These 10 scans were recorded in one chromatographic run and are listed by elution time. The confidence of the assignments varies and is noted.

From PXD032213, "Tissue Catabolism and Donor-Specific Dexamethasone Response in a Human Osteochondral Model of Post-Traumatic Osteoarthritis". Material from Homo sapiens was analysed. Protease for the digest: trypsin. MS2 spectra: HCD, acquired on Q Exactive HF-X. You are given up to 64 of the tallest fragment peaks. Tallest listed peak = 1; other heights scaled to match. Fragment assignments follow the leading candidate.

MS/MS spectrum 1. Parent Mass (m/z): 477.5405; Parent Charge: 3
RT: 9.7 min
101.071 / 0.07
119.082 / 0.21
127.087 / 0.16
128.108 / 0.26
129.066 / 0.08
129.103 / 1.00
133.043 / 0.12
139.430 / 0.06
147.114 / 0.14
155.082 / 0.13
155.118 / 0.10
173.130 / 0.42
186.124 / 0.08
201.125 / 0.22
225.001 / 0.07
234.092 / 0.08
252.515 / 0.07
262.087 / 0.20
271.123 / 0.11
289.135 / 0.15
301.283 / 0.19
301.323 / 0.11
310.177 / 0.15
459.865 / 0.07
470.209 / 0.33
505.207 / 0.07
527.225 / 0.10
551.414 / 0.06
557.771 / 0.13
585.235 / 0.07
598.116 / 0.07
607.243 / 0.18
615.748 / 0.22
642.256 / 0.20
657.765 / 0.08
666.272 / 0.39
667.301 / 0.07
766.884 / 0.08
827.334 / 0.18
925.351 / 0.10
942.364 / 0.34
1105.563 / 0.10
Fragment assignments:
101.07 → imm Q
129.10 → y_1-H2O
133.04 → imm C(cam)
147.11 → y_1
173.13 → a_2
201.13 → b_2
234.09 → internal TC(+57.02)-CO
262.09 → internal TC(+57.02)
289.14 → internal C(+57.02)K
310.18 → y_2
470.21 → y_3
505.21 → internal TC(+57.02)KN(+0.98)
527.23 → y_9-NH3^2
585.24 → y_4
615.75 → y_10^2
642.26 → y_5
657.77 → y_11-NH3^2
666.27 → y_11^2
827.33 → y_7
942.36 → y_8
ID: VTC(+57.02)KN(+0.98)GQGN(+0.98)C(+57.02)YK [firm]
Modified residues: carbamidomethylation on C3, deamidation on N5, deamidation on N9 and carbamidomethylation on C10
Mass error: +2.1 ppm
Explained intensity: 65%
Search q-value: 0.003
Observed mass: 1429.600 Da

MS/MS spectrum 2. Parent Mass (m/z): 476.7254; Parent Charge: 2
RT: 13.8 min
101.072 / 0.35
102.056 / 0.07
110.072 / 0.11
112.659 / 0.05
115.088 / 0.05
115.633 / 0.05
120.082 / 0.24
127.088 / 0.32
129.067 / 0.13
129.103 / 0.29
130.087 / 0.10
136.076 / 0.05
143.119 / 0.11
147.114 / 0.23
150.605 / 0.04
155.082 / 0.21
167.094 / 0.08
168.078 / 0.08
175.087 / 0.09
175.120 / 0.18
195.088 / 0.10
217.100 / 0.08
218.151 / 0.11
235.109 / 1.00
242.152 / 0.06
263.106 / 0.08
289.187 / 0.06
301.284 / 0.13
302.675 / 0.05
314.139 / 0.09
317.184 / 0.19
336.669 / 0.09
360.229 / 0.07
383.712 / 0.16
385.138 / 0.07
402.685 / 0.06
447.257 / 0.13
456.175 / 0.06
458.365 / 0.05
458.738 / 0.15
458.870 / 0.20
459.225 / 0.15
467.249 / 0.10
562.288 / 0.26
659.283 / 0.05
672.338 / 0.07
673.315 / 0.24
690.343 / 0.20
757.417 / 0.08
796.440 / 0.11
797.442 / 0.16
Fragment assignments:
101.07 → imm Q
120.08 → imm F
129.10 → y_1-H2O
130.09 → y_1-NH3
147.11 → y_1
218.15 → y_2
235.11 → a_2
263.11 → b_2
289.19 → y_3
336.67 → y_7-H2O^2
360.23 → y_4
447.26 → y_5
562.29 → y_6
672.34 → y_7-H2O
673.32 → y_7-NH3
690.34 → y_7
ID: DFQDSAAAK [firm]
Modified residues: none
Mass error: +6.8 ppm
Explained intensity: 49%
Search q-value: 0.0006
Observed mass: 951.436 Da

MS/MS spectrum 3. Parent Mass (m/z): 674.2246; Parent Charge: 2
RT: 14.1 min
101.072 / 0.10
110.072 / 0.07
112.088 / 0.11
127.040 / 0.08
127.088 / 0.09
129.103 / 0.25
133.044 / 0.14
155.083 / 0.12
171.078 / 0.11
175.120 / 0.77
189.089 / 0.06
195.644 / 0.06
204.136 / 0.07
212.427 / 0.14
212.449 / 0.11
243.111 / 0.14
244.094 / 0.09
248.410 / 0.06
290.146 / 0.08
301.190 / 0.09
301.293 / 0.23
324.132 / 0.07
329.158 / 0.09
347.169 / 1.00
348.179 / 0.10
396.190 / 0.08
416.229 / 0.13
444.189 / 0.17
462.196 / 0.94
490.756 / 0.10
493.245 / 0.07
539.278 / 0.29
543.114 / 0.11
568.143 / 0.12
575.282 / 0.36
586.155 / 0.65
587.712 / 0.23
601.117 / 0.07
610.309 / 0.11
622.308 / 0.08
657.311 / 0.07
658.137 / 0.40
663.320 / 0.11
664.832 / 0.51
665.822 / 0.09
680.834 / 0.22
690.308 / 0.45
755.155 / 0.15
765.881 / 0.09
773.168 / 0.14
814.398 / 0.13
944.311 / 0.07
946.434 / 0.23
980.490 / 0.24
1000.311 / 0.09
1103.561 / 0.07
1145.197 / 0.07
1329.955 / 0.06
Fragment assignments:
112.09 → imm R-NH3
133.04 → imm C(cam)
175.12 → y_1
244.09 → b_3
290.15 → y_2
329.16 → y_3-H2O
347.17 → y_3
444.19 → y_4-H2O
462.20 → y_4
543.11 → b_5
575.28 → y_5
658.14 → b_6
690.31 → y_6
755.16 → b_7-H2O
773.17 → b_7
944.31 → y_8
ID: GDAC(+57.02)DDDIDGDR plus an aluminium ion in place of three protons (+23.958 Da), site not determined [good]
Observed mass: 1346.435 Da

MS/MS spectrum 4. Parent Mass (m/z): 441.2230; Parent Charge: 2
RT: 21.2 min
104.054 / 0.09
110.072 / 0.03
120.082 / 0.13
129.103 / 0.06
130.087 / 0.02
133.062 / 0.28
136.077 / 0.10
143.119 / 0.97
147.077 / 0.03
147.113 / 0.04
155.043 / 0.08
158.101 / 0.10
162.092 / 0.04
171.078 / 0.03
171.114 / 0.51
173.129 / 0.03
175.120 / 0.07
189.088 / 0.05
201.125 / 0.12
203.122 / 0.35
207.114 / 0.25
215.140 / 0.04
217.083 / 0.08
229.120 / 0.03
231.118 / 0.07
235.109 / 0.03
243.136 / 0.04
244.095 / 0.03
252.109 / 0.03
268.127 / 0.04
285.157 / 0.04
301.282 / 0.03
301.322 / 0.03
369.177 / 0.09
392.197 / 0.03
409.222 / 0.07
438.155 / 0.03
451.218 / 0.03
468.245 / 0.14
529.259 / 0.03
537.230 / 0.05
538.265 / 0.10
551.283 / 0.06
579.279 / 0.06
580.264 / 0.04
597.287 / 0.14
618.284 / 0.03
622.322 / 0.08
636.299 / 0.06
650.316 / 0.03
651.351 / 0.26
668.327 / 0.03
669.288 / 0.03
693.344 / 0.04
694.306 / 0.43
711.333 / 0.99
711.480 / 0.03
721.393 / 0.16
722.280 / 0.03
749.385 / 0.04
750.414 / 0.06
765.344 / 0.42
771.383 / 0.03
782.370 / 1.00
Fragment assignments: no ion series assigned
ID: not identified
Observed mass: 880.431 Da

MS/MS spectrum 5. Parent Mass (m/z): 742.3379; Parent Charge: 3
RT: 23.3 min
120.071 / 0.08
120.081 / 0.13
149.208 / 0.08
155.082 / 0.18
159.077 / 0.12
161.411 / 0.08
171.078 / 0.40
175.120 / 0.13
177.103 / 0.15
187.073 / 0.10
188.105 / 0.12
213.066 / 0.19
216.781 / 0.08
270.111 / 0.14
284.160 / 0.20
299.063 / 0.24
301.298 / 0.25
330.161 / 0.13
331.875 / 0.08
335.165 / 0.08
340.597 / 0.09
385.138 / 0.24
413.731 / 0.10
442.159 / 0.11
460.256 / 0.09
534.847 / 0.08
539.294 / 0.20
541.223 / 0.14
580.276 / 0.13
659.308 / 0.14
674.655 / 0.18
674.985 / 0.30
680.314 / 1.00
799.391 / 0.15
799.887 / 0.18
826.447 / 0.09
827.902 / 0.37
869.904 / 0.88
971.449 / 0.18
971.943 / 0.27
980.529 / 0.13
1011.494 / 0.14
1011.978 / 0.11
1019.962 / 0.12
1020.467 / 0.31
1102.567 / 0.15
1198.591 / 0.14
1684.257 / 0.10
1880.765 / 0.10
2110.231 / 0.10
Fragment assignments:
159.08 → a_2
175.12 → y_1
187.07 → b_2
413.73 → y_8^2
539.29 → y_11^2
680.31 → y_22^3
799.39 → y_17^2
799.89 → y_17^2 isotope
826.45 → y_8
827.90 → y_18^2
971.45 → y_21^2
971.94 → y_21^2 isotope
980.53 → y_10
1019.96 → y_22^2
ID: GEPGDDGPSGAEGPPGPQGLAGQR plus a sodium ion in place of a proton (+21.982 Da), site not determined [tentative]
Observed mass: 2223.992 Da

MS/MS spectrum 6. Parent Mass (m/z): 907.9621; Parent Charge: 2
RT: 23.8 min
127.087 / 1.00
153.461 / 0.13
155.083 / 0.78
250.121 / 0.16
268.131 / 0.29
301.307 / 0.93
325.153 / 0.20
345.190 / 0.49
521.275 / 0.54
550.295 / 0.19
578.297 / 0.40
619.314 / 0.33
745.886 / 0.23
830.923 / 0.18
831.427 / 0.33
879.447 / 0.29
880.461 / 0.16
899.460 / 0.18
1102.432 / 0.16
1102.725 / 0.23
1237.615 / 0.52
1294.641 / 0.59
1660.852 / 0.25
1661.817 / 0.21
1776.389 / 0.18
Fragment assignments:
127.09 → a_2
155.08 → b_2
250.12 → b_3-H2O
268.13 → b_3
325.15 → b_4
345.19 → y_3
521.28 → b_6
578.30 → b_7
619.31 → y_13^2
745.89 → y_16^2
830.92 → y_18^2
831.43 → y_18^2 isotope
879.45 → y_19^2
899.46 → p-NH3^2
1237.62 → y_13
1294.64 → y_14
1660.85 → y_18
ID: GPP(+15.99)GPVGPP(+15.99)GLTGPAGEP(+15.99)GR [speculative]
Observed mass: 1813.910 Da

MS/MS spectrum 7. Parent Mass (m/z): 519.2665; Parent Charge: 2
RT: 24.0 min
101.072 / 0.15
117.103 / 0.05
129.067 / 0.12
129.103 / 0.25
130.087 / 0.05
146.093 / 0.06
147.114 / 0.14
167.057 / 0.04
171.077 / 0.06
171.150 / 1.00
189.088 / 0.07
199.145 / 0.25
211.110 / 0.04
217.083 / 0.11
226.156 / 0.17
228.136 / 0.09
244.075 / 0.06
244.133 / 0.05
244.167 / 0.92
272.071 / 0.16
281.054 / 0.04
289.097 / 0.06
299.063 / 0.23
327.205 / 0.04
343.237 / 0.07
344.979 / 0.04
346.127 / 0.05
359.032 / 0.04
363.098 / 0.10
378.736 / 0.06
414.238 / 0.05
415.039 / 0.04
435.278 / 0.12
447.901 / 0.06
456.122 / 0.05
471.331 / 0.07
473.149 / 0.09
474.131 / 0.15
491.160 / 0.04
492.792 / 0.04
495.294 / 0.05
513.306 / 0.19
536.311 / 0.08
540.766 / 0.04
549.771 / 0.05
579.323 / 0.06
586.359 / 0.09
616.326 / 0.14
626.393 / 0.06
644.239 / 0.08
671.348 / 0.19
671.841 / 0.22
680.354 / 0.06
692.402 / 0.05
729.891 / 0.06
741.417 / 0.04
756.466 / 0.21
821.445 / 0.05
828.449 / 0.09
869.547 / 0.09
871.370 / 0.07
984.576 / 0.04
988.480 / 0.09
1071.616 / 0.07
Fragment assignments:
129.10 → y_1-H2O
130.09 → y_1-NH3
147.11 → y_1
189.09 → a_2
217.08 → b_2
346.13 → b_3
579.32 → y_5
692.40 → y_6
821.45 → y_7
ID: TDEIMTSLK [fair]
Observed mass: 1036.518 Da

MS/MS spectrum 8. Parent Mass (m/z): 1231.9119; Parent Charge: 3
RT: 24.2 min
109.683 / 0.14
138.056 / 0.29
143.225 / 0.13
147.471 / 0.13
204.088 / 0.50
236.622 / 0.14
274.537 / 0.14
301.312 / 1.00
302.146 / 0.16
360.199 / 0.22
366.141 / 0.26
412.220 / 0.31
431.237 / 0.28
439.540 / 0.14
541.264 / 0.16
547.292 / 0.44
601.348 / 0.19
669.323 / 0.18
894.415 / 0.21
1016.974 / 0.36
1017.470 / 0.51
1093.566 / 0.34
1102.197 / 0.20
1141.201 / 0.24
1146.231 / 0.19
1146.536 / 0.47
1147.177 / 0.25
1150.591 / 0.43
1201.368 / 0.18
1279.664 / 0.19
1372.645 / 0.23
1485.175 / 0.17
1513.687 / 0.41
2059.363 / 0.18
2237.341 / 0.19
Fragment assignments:
360.20 → y_3
412.22 → internal P(+15.99)GLQ
431.24 → y_4
541.26 → b_6
547.29 → y_11^2
601.35 → y_6
669.32 → b_7
894.42 → b_10
1016.97 → y_22^2
1017.47 → y_22^2 isotope
1093.57 → y_11
1150.59 → y_12
1279.66 → y_13
ID: AGEP(+15.99)GLQGPAGPP(+15.99)GEKGEPGDDGPSGAEGPP(+15.99)GPQGLAGQR [speculative]
Observed mass: 3692.714 Da

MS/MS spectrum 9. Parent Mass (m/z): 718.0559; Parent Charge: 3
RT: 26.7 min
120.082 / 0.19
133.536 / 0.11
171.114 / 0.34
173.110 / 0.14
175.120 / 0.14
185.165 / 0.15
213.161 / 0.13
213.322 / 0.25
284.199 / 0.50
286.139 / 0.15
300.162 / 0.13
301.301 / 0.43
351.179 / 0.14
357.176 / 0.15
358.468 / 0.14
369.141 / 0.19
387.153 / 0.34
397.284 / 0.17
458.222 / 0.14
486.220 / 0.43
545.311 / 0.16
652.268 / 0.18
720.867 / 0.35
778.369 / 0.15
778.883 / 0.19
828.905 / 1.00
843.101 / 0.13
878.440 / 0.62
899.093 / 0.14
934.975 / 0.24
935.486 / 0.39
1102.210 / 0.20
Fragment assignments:
171.11 → b_2
175.12 → y_1
185.17 → internal IV-CO
213.16 → internal IV
284.20 → b_3
397.28 → b_4
545.31 → y_5
720.87 → y_13^2
828.91 → y_15^2
878.44 → y_16^2
934.98 → y_17^2
ID: VAIIVTDGRPQDQVN(+0.98)EVAAR [fair] or VAIIVTDGRPQ(+0.98)DQVNEVAAR [speculative] or VAIIVTDGRPQDQ(+0.98)VNEVAAR [speculative]
Observed mass: 2151.146 Da

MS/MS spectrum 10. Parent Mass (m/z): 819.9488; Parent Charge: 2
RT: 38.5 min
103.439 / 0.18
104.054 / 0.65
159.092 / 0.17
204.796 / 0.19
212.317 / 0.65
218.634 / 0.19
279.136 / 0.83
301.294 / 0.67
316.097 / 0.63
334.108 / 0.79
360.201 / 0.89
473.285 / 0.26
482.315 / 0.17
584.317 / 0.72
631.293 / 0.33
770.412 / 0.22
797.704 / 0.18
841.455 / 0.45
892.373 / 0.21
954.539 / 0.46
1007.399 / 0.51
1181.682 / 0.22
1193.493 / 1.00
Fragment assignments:
584.32 → y_5
770.41 → y_7
841.46 → y_8
954.54 → y_9
ID: ALDASNLLASVPSPQR [good]
Modified residues: none
Mass error: +5.7 ppm
Explained intensity: 17%
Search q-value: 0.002
Observed mass: 1637.883 Da